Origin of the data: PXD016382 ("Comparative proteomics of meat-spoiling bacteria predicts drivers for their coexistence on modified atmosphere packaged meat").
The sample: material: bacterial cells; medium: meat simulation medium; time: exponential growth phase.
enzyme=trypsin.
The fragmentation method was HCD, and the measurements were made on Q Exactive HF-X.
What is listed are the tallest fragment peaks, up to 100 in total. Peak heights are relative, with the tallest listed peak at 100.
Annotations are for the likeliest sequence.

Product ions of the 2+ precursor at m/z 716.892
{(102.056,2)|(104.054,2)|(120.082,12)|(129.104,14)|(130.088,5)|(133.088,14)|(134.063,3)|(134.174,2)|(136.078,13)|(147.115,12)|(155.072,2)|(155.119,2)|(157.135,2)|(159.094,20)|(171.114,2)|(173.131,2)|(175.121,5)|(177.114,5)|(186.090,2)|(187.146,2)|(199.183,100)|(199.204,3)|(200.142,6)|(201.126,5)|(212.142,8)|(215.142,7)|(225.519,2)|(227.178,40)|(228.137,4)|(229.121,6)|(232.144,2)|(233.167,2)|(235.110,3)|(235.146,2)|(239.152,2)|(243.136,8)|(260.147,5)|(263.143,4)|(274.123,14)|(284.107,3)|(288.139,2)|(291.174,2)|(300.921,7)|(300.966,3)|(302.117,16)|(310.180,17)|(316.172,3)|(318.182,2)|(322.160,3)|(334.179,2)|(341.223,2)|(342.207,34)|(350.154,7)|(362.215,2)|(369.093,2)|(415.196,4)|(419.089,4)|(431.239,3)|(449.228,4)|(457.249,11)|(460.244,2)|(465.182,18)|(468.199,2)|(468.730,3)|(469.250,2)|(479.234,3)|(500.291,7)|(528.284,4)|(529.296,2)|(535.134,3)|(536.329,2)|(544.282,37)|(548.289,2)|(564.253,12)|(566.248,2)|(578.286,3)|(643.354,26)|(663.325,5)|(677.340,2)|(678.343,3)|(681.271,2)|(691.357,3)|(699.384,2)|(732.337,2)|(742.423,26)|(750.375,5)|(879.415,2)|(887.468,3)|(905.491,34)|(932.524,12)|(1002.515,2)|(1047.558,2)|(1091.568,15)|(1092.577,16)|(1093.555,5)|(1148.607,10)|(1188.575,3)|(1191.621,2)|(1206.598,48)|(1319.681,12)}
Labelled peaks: 120.082 (imm F); 129.104 (y1-H2O); 130.088 (y1-NH3); 136.078 (imm Y); 147.115 (y1); 159.094 (imm W); 199.183 (a2); 201.126 (LD-CO internal); 227.178 (b2); 229.121 (LD internal); 235.110 (SF internal); 235.146 (YV-CO internal); 263.143 (YV internal); 274.123 (DW-CO internal); 302.117 (DW internal); 310.180 (y2); 316.172 (VSF-H2O internal); 322.160 (WY-CO internal); 334.179 (VSF internal); 342.207 (b3); 350.154 (WY internal); 457.249 (y3); 465.182 (DWY internal); 500.291 (a4); 528.284 (b4); 544.282 (y4); 564.253 (DWYV internal); 643.354 (y5); 691.357 (b5); 742.423 (y6); 887.468 (y7-H2O); 905.491 (y7); 1091.568 (y8); 1092.577 (y8 13C); 1188.575 (y9-H2O); 1206.598 (y9); 1319.681 (y10)
Likeliest peptide: ILDWYVVSFYK (prob. 0.99)
PTMs: none
Theoretical neutral mass: 1431.7438 Da
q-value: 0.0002
From protein: Glycosyltransferase family 4 protein (RAK27_07430, A0AAW9JV64)
Species: Carnobacterium maltaromaticum
Measured neutral mass: 1431.769 Da
Order not shown by the fragments: none